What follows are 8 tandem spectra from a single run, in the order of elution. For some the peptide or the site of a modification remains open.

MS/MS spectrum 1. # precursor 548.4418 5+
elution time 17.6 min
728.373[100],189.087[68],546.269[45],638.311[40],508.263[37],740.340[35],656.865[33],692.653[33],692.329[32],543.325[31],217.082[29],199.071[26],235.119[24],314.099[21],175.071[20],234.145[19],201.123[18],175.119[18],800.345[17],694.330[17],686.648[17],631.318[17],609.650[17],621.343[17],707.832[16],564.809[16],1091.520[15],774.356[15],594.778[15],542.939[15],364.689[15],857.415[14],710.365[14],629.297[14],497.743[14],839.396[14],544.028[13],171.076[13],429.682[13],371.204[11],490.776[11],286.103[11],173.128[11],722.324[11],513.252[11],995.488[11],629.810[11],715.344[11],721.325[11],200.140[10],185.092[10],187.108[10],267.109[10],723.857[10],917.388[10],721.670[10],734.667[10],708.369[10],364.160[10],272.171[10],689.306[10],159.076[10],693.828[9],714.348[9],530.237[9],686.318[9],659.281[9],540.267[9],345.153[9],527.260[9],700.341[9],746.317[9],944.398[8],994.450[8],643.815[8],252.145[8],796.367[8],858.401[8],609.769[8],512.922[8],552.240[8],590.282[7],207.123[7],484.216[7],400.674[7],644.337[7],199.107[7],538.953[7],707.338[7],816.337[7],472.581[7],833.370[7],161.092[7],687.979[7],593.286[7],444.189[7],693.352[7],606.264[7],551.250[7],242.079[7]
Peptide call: DTDSTGSPDRDGMQPSPHEPPYHSK
Chance of being right: 99%
Backbone bonds with an ion: 13 of 24 | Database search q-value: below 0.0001 | Order not shown by the fragments: D1-T2, D3-T5, P8-D11, G12-Q14, P15-S16, P21-Y22, S24-K25
Annotated peaks: 234.145 = y2, 371.204 = y3, 631.318 = y5, 728.373 = y6, 364.689 = y6^2, 857.415 = y7, 497.743 = y8^2, 1091.520 = y9, 546.269 = y9^2, 638.311 = y11^2, 796.367 = y14^2, 692.329 = y18^3, 721.325 = y19^3, 740.340 = y20^3, 217.082 = b2, 710.365 = y6-H2O, 839.396 = y7-H2O, 629.297 = y11-H2O^2, 693.828 = y12-NH3^2, 199.071 = b2-H2O, 314.099 = b3-H2O, 189.087 = a2, 364.160 = internal-PHE, 444.189 = internal-MQPS, 484.216 = internal-PDRD

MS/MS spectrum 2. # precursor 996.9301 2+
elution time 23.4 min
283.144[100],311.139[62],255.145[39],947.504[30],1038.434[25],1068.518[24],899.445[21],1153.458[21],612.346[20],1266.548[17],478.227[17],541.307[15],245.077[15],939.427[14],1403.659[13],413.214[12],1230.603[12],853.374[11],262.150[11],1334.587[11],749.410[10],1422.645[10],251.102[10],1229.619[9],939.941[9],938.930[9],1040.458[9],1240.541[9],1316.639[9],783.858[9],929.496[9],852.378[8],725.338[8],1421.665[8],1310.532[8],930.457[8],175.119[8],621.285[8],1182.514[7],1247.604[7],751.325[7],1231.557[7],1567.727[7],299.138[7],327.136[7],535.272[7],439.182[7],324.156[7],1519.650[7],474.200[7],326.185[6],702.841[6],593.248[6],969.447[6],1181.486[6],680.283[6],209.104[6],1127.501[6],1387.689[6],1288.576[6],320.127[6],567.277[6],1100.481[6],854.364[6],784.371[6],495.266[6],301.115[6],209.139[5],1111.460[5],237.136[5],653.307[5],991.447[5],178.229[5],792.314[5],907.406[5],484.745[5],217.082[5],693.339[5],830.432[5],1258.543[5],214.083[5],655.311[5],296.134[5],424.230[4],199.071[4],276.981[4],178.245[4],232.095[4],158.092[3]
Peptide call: FYYSSGSSS(+79.97)PTHAKSAHV
Chance of being right: 80%
Runners-up: FYYSSGSS(+79.97)SPTHAKSAHV (prob. 10%); FYYSSGS(+79.97)SSPTHAKSAHV (prob. 5%)
These differ only in where the modification sits.
Annotated peaks (first sequence): 255.145 = y2, 326.185 = y3, 413.214 = y4, 541.307 = y5, 612.346 = y6, 749.410 = y7, 947.504 = y9, 1288.576 = y12, 1519.650 = y15, 311.139 = b2, 474.200 = b3, 792.314 = b7, 237.136 = y2-H2O, 929.496 = y9-H2O, 1247.604 = y13-H3PO4, 1421.665 = y15-H3PO4, 751.325 = y15-H2O^2, 283.144 = a2, 214.083 = internal-SSG-H2O, 232.095 = internal-SSG, 296.134 = internal-SAH, 424.230 = internal-HAKS

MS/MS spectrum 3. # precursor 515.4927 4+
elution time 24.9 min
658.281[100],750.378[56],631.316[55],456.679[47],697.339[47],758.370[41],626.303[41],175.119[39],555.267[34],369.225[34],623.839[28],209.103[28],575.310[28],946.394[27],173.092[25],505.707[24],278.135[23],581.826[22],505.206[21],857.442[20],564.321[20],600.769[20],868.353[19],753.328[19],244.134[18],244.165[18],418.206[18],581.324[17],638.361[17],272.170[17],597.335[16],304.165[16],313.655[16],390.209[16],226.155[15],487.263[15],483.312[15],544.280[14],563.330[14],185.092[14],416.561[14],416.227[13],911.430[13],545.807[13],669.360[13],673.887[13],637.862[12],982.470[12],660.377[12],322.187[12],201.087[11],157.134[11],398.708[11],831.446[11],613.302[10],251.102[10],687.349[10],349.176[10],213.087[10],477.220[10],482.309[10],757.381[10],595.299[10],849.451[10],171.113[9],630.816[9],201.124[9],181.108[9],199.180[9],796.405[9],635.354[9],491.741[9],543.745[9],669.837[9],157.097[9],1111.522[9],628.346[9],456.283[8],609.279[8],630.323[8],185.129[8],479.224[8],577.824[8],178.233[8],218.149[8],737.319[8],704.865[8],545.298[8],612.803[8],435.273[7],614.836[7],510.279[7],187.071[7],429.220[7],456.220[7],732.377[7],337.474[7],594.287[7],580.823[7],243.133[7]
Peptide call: DRDRDGELENDISGPSAGR
Chance of being right: 98%
Backbone bonds with an ion: 8 of 18 | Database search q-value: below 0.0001 | Order not shown by the fragments: D1-L8, D11-I12, S16-G18
Annotated peaks: 175.119 = y1, 390.209 = y4, 487.263 = y5, 244.134 = y5^2, 544.280 = y6, 631.316 = y7, 479.224 = b8^2, 543.745 = b9^2, 600.769 = b10^2, 613.302 = y7-H2O
Probably co-isolated: HALLEADVAAHQDR (3+), giving 209.103 = b2, 322.187 = b3, 418.206 = y3, 435.273 = b4, 555.267 = y4, 626.303 = y5, 635.354 = b6, 697.339 = y6, 750.378 = b7, 796.405 = y7, 849.451 = b8, 911.430 = y8, 982.470 = y9

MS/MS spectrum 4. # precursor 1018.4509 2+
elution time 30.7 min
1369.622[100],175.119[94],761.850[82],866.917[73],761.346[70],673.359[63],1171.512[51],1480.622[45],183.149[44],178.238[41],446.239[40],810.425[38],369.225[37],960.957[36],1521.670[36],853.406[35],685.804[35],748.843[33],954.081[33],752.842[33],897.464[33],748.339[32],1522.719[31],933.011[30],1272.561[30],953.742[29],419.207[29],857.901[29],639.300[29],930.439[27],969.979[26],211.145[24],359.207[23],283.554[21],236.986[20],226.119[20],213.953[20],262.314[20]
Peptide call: TS(+79.97)PLTSPTNC(+57.02)SHGGLSPSR
Chance of being right: 55%
Runners-up: TSPLTS(+79.97)PTNC(+57.02)SHGGLSPSR (prob. 25%); TSPLT(+79.97)SPTNC(+57.02)SHGGLSPSR (prob. 10%); T(+79.97)SPLTSPTNC(+57.02)SHGGLSPSR (prob. 10%)
These differ only in where the modification sits.
Annotated peaks (first sequence): 175.119 = y1, 359.207 = y3, 446.239 = y4, 673.359 = y7, 810.425 = y8, 897.464 = y9, 1171.512 = y11, 1272.561 = y12, 1369.622 = y13

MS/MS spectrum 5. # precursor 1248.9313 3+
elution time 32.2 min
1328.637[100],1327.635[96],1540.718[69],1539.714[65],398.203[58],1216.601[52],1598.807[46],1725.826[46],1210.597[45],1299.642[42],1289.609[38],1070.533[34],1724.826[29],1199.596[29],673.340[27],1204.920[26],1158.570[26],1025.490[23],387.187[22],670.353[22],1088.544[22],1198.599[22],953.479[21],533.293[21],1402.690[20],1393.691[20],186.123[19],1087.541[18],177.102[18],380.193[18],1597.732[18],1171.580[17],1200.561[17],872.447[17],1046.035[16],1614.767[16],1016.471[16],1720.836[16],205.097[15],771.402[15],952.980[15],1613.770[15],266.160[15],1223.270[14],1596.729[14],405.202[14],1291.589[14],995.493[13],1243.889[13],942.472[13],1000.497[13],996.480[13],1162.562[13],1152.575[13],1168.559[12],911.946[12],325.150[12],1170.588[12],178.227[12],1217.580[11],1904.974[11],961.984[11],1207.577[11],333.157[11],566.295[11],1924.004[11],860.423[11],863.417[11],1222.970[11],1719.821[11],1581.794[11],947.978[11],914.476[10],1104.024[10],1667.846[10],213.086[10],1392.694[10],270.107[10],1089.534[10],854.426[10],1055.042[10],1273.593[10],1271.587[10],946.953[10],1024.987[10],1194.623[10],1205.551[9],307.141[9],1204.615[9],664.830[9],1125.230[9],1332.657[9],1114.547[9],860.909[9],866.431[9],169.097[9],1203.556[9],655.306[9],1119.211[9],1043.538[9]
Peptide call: GFQPSRPTAQQEPDGKPASS(+79.97)PVIMASQTTHKEEK
Chance of being right: 90%
Runners-up: GFQPSRPTAQQEPDGKPAS(+79.97)SPVIMASQTTHKEEK (prob. 5%)
These differ only in where the modification sits.
Backbone bonds with an ion: 23 of 33 | Order not shown by the fragments: G1-F2, P4-S5, P7-A9, P13-D14, P17-A18, S19-S20, P21-V22, E32-K34
Annotated peaks (first sequence): 405.202 = y3, 533.293 = y4, 670.353 = y5, 771.402 = y6, 872.447 = y7, 1000.497 = y8, 1087.541 = y9, 1158.570 = y10, 1289.609 = y11, 1402.690 = y12, 1598.807 = y14, 1614.767 = y29^2, 205.097 = b2, 333.157 = b3, 673.340 = b6, 942.472 = b9, 1070.533 = b10, 1198.599 = b11, 1327.635 = b12, 1539.714 = b14, 1596.729 = b15, 1724.826 = b16, 946.953 = b18^2, 387.187 = y3-H2O, 1271.587 = y11-H2O, 1581.794 = y14-NH3, 1667.846 = y15-H3PO4, 961.984 = y18-H3PO4^2, 1200.561 = y22-H2O^2, 854.426 = b8-NH3, 655.306 = b12-H2O^2, 1024.987 = b20-H3PO4^2, 1597.732 = b30-H2O^2, 177.102 = a2, 914.476 = a9, 1299.642 = a12, 270.107 = internal-PDG, 398.203 = internal-PTAQ, 566.295 = internal-PDGKPA, 1025.490 = b20-H3PO4^2 isotope, 1088.544 = y9 isotope, 1199.596 = b11 isotope, 1328.637 = b12 isotope, 1540.718 = b14 isotope, 1725.826 = b16 isotope

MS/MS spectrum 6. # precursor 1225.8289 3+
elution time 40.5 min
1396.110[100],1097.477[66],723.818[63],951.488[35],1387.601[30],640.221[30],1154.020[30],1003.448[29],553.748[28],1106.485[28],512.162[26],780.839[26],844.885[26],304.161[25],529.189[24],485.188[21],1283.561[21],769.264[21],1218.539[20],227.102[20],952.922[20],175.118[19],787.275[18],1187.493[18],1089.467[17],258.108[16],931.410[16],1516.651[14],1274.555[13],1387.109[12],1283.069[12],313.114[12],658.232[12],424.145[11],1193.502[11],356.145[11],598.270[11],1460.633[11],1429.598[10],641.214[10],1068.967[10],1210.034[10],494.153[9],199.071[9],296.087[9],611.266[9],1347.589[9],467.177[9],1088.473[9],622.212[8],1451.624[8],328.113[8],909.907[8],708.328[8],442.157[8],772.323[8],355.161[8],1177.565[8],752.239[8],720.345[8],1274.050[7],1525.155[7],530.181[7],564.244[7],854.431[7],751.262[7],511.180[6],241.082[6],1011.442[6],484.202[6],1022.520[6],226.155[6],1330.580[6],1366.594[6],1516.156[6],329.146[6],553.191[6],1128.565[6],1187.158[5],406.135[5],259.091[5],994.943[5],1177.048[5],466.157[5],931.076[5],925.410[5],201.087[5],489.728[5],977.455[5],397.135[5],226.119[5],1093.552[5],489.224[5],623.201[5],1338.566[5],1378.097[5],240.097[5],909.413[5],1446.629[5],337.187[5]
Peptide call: ESES(+79.97)DQEPEEEIGMTSEKNPQDEQERMEER
Chance of being right: 55%
Runners-up: ES(+79.97)ESDQEPEEEIGMTSEKNPQDEQERMEER (prob. 45%)
These differ only in where the modification sits.
Annotated peaks (first sequence): 175.118 = y1, 304.161 = y2, 564.244 = y4, 720.345 = y5, 977.455 = y7, 489.224 = y7^2, 1106.485 = y8, 553.748 = y8^2, 611.266 = y9^2, 1446.629 = y11, 723.818 = y11^2, 780.839 = y12^2, 844.885 = y13^2, 909.413 = y14^2, 952.922 = y15^2, 1003.448 = y16^2, 1068.967 = y17^2, 1097.477 = y18^2, 1154.020 = y19^2, 1218.539 = y20^2, 1283.069 = y21^2, 1347.589 = y22^2, 1396.110 = y23^2, 1460.633 = y24^2, 1088.473 = y8-H2O, 1089.467 = y8-NH3, 1429.598 = y11-NH3, 772.323 = y12-NH3^2, 994.943 = y16-NH3^2, 1210.034 = y20-NH3^2, 1274.050 = y21-H2O^2, 1274.555 = y21-NH3^2, 1338.566 = y22-H2O^2, 1387.109 = y23-H2O^2, 1387.601 = y23-NH3^2, 1451.624 = y24-H2O^2, 1516.156 = y25-NH3^2, 199.071 = b2-H2O, 328.113 = b3-H2O, 658.232 = b6-H3PO4, 787.275 = b7-H3PO4, 226.119 = internal-PQ, 227.102 = internal-EP, 240.097 = internal-QE-H2O, 241.082 = internal-EE-H2O, 258.108 = internal-QE, 259.091 = internal-EE, 355.161 = internal-QEP, 356.145 = internal-EPE, 484.202 = internal-QEPE, 485.188 = internal-EPEE, 598.270 = internal-PEEEI, 489.728 = y7^2 isotope, 909.907 = y14^2 isotope, 1283.561 = y21^2 isotope, 1516.651 = y25-NH3^2 isotope

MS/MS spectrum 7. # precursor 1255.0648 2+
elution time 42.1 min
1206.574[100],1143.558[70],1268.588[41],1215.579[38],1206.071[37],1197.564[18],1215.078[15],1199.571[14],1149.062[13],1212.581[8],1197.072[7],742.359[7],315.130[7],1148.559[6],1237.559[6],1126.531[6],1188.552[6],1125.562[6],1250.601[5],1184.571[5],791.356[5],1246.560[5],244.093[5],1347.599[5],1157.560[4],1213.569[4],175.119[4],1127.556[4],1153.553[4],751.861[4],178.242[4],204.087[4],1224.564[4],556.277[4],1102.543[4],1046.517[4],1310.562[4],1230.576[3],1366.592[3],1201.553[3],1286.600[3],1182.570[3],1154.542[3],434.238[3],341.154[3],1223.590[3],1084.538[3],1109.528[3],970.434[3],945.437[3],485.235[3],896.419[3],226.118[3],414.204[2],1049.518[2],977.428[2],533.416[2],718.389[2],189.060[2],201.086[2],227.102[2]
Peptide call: DGAAVAAVSADRDS(+79.97)PPC(+57.02)AGLNATSR
Chance of being right: 99%
Backbone bonds with an ion: 15 of 24 | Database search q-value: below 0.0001 | Order not shown by the fragments: G2-A3, V8-S9, A10-D11, P16-A18, G19-N21, A22-S24
Annotated peaks: 175.119 = y1, 434.238 = y4, 718.389 = y7, 1046.517 = y10, 1143.558 = y11, 1310.562 = y12, 791.356 = y14^2, 977.428 = y18^2, 1197.564 = y24^2, 244.093 = b3, 315.130 = b4, 414.204 = b5, 485.235 = b6, 556.277 = b7, 742.359 = b9, 1084.538 = b12, 1199.571 = b13, 1125.562 = y11-H2O, 1126.531 = y11-NH3, 1212.581 = y12-H3PO4, 1148.559 = y24-H3PO4^2, 1188.552 = y24-H2O^2, 1268.588 = b14-H3PO4, 1206.071 = precursor-H3PO4^2, 1246.560 = precursor-NH3^2, 1149.062 = y24-H3PO4^2 isotope, 1206.574 = precursor-H3PO4^2 isotope

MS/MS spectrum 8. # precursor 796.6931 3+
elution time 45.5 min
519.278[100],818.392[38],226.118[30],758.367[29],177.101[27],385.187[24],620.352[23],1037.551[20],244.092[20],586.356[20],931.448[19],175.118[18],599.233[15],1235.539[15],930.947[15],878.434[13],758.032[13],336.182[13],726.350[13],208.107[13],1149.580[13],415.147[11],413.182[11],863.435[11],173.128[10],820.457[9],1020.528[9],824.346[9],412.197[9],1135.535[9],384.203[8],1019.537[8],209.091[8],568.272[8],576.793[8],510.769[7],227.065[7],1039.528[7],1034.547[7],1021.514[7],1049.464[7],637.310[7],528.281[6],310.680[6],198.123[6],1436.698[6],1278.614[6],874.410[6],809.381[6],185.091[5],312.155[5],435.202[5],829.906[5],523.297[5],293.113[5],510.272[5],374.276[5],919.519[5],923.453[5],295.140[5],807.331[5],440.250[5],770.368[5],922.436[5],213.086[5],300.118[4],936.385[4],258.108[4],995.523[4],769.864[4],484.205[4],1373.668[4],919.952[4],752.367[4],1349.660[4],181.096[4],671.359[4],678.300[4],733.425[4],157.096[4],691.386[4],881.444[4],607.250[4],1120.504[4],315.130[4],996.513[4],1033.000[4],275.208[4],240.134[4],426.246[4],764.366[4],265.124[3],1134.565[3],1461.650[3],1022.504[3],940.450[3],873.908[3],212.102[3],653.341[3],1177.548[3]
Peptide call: QPGFPQPSPSDDPSLS(+79.97)PRQDR
Chance of being right: 75%
Runners-up: QPGFPQPSPSDDPS(+79.97)LSPRQDR (prob. 15%)
These differ only in where the modification sits.
Annotated peaks (first sequence): 175.118 = y1, 671.359 = y5, 336.182 = y5^2, 1135.535 = y9, 568.272 = y9^2, 226.118 = b2, 752.367 = b7, 653.341 = y5-H2O, 1037.551 = y9-H3PO4, 519.278 = y9-H3PO4^2, 576.793 = y10-H3PO4^2, 726.350 = y13-H3PO4^2, 769.864 = y14-H3PO4^2, 818.392 = y15-H3PO4^2, 930.947 = y17-H3PO4^2, 1033.000 = y19-H3PO4^2, 208.107 = b2-H2O, 209.091 = b2-NH3, 265.124 = b3-H2O, 412.197 = b4-H2O, 413.182 = b4-NH3, 637.310 = b6-H2O, 1120.504 = b11-H2O, 1235.539 = b12-H2O, 198.123 = a2, 300.118 = internal-PSD, 415.147 = internal-PSDD, 484.205 = internal-PSPSD, 599.233 = internal-PSPSDD, 770.368 = y14-H3PO4^2 isotope, 931.448 = y17-H3PO4^2 isotope

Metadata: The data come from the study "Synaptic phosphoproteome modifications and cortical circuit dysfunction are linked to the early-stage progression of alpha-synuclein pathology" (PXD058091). Source species: Mus musculus. Sample conditions: strain: C57; material: sensorimotor cortex homogenate; treatment: alpha-synuclein preformed fibrils; time: 3 months post-injection; extract: phosphopeptide enrichment (PolyMAC). Digest: trypsin. The peptide ions were fragmented by HCD; the mass spectrometer was Orbitrap Fusion Lumos.